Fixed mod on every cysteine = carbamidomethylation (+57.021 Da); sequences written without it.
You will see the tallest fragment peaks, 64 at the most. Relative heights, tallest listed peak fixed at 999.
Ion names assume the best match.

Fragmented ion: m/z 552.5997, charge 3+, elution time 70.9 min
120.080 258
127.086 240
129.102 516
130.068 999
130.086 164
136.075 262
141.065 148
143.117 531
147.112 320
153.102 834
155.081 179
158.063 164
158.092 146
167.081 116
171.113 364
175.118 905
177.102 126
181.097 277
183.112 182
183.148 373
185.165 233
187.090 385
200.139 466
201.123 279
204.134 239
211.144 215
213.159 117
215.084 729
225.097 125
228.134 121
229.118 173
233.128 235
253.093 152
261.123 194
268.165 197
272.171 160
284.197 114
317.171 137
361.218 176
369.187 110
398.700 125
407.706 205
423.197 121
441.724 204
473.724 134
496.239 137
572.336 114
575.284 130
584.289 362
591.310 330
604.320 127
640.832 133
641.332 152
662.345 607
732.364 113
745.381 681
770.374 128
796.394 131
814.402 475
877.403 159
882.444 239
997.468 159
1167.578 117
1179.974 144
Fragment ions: 130.068 a1+, 175.118 y1+, 215.084 b2+, 745.381 y7-CH4SO+, 662.345 y6+, 187.090 a2+, 591.310 y5+, 882.444 y8-CH4SO+, 441.724 y8-CH4SO++, 268.165 internal-GPL, 158.063 b1+, 997.468 y9-CH4SO+, 158.092 y1-NH3+, 473.724 y8++, 423.197 internal-GLDH, 1167.578 y11-CH4SO+, 284.197 internal-LGL
Best hit: (+26.02)-MGPLGLDHM(+15.99)ASSIER
Chance of being right: 40%
Precursor neutral mass: 1654.777 Da

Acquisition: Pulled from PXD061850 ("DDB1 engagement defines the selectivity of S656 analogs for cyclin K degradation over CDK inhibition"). Organism(s): Homo sapiens. Conditions of this sample: strain: OCI-AML5; material: cells. Protein cleavage by trypsin. MS instrument: Q Exactive HF | fragmentation: HCD.